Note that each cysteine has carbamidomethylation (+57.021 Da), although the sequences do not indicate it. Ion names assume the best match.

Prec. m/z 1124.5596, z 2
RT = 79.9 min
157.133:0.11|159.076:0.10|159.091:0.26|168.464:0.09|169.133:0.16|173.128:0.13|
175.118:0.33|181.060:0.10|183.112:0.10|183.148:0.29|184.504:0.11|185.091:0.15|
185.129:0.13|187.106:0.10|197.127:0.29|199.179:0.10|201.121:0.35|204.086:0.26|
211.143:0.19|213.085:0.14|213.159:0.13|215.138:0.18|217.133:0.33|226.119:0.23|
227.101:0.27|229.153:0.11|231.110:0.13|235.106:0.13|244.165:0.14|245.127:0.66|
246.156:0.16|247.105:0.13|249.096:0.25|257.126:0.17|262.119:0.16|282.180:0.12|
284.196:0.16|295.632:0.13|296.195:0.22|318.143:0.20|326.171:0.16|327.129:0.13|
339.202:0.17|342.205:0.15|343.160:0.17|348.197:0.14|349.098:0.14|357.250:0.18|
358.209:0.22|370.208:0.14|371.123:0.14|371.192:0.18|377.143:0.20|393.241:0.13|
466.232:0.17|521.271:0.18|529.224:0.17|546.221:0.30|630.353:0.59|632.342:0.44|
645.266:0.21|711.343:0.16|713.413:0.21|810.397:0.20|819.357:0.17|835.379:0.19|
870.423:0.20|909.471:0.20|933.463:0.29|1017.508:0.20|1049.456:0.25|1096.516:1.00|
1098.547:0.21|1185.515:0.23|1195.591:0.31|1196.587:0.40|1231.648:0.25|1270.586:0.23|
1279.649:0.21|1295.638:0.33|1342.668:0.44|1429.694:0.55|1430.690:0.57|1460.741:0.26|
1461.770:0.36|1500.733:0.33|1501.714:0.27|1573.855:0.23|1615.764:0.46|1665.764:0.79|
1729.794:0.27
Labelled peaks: 157.13 -> a2; 175.12 -> y1; 185.13 -> b2; 245.13 -> y2-NH3; 630.35 -> y6; 933.46 -> y9; 1096.52 -> y10; 1195.59 -> y11; 1196.59 -> y11 isotope; 1342.67 -> y12; 1429.69 -> y13; 1430.69 -> y13 isotope; 1500.73 -> y14; 1615.76 -> y15
Top candidate: ALTSFLDASFVYSSEPSLASR 0.99
Modifications: none
Molecular formula: C101H154N24O34
Calculated monoisotopic mass: 2247.1059 Da
Precursor mass error: -0.6 ppm
Bonds covered: 10 of 20
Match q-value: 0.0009
Protein: Lactoperoxidase (LPO, P22079)
Protein positions: 299-319
Taxon: Homo sapiens
Termini: one end was not made by the enzyme

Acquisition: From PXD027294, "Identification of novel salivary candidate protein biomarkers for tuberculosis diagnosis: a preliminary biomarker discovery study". Taxon: Homo sapiens. The sample: material: saliva. Digestion of the proteins employed trypsin. Data were collected with HCD fragmentation on Q Exactive.